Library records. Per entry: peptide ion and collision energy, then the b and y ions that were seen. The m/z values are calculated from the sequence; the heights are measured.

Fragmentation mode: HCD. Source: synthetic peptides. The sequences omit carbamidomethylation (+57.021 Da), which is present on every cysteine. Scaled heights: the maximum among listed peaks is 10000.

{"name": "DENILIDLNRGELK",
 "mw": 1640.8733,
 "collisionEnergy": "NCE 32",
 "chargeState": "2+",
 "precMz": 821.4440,
 "peaks": {"147.113": [2368, "y1"], "245.077": [4473, "b2"], "260.197": [1842, "y2"], "359.120": [9736, "b3"], "446.261": [526, "y4"], "472.204": [5791, "b4"], "585.288": [1842, "b5"], "585.846": [1578, "y10^2"], "642.388": [789, "y11^2"], "699.409": [1578, "y12^2"], "716.405": [1578, "y6"], "763.930": [526, "y13^2"], "829.489": [3684, "y7"], "944.516": [7632, "y8"], "1057.600": [8687, "y9"], "1170.684": [10000, "y10"], "1196.627": [526, "b10"], "1283.768": [1316, "y11"], "1382.691": [1842, "b12"]}}

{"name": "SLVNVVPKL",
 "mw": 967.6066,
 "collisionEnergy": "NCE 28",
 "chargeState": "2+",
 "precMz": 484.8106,
 "peaks": {"132.102": [300, "y1"], "201.123": [6099, "b2"], "260.197": [800, "y2"], "300.192": [1000, "b3"], "335.218": [100, "y6^2"], "357.250": [10000, "y3"], "384.753": [700, "y7^2"], "414.235": [700, "b4"], "456.318": [2600, "y4"], "513.303": [1000, "b5"], "555.386": [1500, "y5"], "612.372": [300, "b6"], "669.429": [4800, "y6"], "768.498": [5000, "y7"]}}

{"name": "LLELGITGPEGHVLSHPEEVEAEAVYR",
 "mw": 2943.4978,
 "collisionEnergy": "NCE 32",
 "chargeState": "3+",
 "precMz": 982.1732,
 "peaks": {"175.119": [1700, "y1"], "227.175": [7002, "b2"], "338.182": [600, "y2"], "356.218": [5898, "b3"], "437.251": [500, "y3"], "469.302": [600, "b4"], "508.288": [1801, "y4"], "526.324": [2800, "b5"], "637.330": [600, "y5"], "639.408": [600, "b6"], "646.312": [1400, "y11^2"], "708.367": [1801, "y6"], "714.841": [300, "y12^2"], "740.455": [300, "b7"], "758.357": [300, "y13^2"], "814.899": [500, "y14^2"], "837.410": [1300, "y7"], "864.434": [1000, "y15^2"], "932.963": [900, "y16^2"], "936.479": [1400, "y8"], "961.474": [2800, "y17^2"], "1025.995": [300, "y18^2"], "1054.555": [200, "b20^2"], "1065.521": [1700, "y9"], "1074.521": [3601, "y19^2"], "1103.032": [6299, "y20^2"], "1153.556": [10000, "y21^2"], "1194.564": [800, "y10"], "1210.098": [1400, "y22^2"], "1238.609": [4600, "y23^2"], "1291.616": [9199, "y11"], "1295.151": [1500, "y24^2"], "1359.672": [900, "y25^2"], "1428.675": [2100, "y12"], "1515.707": [2600, "y13"], "1628.792": [2300, "y14"], "1727.860": [700, "y15"], "1921.940": [200, "y17"]}}

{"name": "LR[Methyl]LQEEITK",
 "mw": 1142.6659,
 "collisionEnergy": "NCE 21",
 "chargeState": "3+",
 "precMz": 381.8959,
 "peaks": {"142.608": [200, "b2^2"], "147.113": [3201, "y1"], "181.126": [800, "y3^2"], "199.150": [400, "b3^2"], "245.647": [200, "y4^2"], "248.160": [7202, "y2"], "263.179": [4199, "b4^2"], "284.208": [6099, "b2"], "310.169": [200, "y5^2"], "327.700": [2500, "b5^2"], "361.245": [8701, "y3"], "374.198": [300, "y6^2"], "392.222": [1500, "b6^2"], "397.292": [3401, "b3"], "430.740": [1400, "y7^2"], "490.287": [8701, "y4"], "499.287": [600, "b8^2"], "515.798": [4199, "y8^2"], "525.351": [6499, "b4"], "619.330": [10000, "y5"], "654.393": [3601, "b5"], "747.388": [600, "y6"], "783.436": [2100, "b6"], "896.520": [300, "b7"]}}

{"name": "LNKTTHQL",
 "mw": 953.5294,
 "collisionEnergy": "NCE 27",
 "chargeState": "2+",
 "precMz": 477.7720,
 "peaks": {"132.102": [5000, "y1"], "228.134": [3000, "b2"], "260.160": [1500, "y2"], "364.208": [1899, "y6^2"], "397.219": [1300, "y3"], "412.225": [5000, "b7^2"], "421.230": [10000, "y7^2"], "498.267": [1700, "y4"], "599.315": [4199, "y5"], "695.383": [2900, "b6"], "727.410": [5400, "y6"], "823.442": [1400, "b7"], "841.453": [2700, "y7"]}}

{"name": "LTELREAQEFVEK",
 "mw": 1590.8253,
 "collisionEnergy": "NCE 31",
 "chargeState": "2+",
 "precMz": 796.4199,
 "peaks": {"147.113": [5454, "y1"], "215.139": [909, "b2"], "276.155": [8184, "y2"], "375.224": [3635, "y3"], "471.256": [909, "b8^2"], "522.292": [3635, "y4"], "535.777": [5454, "b9^2"], "609.312": [1818, "b10^2"], "624.833": [3635, "y10^2"], "651.335": [909, "y5"], "739.878": [909, "y12^2"], "813.446": [1818, "b7"], "941.505": [2727, "b8"], "1070.548": [10000, "b9"], "1217.616": [7271, "b10"], "1316.684": [6362, "b11"], "1445.727": [4546, "b12"]}}

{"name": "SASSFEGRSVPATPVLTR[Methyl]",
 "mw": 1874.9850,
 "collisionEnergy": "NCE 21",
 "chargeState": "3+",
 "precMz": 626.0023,
 "peaks": {"159.076": [1500, "b2"], "246.108": [600, "b3"], "300.197": [3000, "y5^2"], "333.140": [200, "b4"], "350.721": [900, "y6^2"], "403.266": [300, "y3"], "434.766": [10000, "y8^2"], "455.207": [1100, "b9^2"], "480.209": [200, "b5"], "484.300": [100, "y9^2"], "502.335": [200, "y4"], "504.741": [2500, "b10^2"], "553.267": [500, "b11^2"], "588.786": [900, "b12^2"], "599.388": [5200, "y5"], "609.251": [200, "b6"], "634.378": [900, "y12^2"], "639.310": [1801, "b13^2"], "698.899": [1400, "y13^2"], "700.435": [1000, "y6"], "771.472": [600, "y7"], "772.433": [1899, "y14^2"], "815.949": [1600, "y15^2"], "822.374": [300, "b8"], "859.465": [4600, "y16^2"], "868.525": [8701, "y8"], "909.406": [1100, "b9"], "1008.474": [6099, "b10"], "1176.564": [400, "b12"], "1277.612": [800, "b13"]}}

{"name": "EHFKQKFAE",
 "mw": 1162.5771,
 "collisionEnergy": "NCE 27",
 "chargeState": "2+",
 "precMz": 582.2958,
 "peaks": {"148.060": [1400, "y1"], "219.098": [3101, "y2"], "267.109": [10000, "b2"], "366.166": [1600, "y3"], "399.716": [800, "b6^2"], "414.177": [3899, "b3"], "449.245": [200, "y7^2"], "473.251": [3201, "b7^2"], "494.261": [2000, "y4"], "508.769": [8901, "b8^2"], "517.775": [7402, "y8^2"], "542.272": [700, "b4"], "622.320": [2200, "y5"], "670.331": [800, "b5"], "750.414": [6899, "y6"], "798.426": [1400, "b6"], "897.483": [9902, "y7"], "945.494": [1100, "b7"]}}